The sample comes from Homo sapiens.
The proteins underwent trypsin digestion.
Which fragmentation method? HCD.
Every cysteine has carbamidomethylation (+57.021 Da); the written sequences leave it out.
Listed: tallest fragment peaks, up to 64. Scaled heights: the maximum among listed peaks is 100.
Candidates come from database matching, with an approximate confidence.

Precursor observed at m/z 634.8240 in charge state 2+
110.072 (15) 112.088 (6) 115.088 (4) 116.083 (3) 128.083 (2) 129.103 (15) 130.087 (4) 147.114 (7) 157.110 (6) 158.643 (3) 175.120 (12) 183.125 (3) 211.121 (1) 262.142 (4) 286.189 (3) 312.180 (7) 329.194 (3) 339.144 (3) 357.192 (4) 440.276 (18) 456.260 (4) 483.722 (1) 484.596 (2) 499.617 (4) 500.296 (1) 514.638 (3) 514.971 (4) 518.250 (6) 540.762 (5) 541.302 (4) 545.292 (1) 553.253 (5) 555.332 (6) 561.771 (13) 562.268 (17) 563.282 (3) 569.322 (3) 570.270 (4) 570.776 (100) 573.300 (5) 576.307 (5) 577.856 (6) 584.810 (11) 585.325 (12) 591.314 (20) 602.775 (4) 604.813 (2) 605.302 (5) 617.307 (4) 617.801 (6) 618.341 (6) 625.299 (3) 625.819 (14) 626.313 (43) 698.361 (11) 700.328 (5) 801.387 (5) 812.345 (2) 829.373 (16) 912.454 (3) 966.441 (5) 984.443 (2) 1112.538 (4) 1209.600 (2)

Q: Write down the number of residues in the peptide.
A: It has 10 residues.

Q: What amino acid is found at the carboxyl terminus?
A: Lysine, written K.

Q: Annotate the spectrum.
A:
y1	147.114
y3	440.276
y4	569.322
y5	698.361
y7	912.454
y9	1112.538
b3	357.192
b4	456.260
b6	700.328
b7	829.373
b8	966.441
b8++	483.722
b9++	561.771
y1-H2O	129.103
y1-NH3	130.087
y2-NH3	286.189
b2-NH3	211.121
b7-NH3	812.345
b9-NH3++	553.253
a3	329.194
precursor-H2O++	625.819
precursor-NH3++	626.313
Imm-H	110.072
Imm-R-NH3	112.088
b9++ M+1	562.268

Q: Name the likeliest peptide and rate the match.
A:
  RAEVDEEHRK: near certain, 99%

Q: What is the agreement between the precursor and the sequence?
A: Calc. m/z 634.8207, error +5.1 ppm.

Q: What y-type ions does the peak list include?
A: y1, y3, y4, y5, y7 and y9.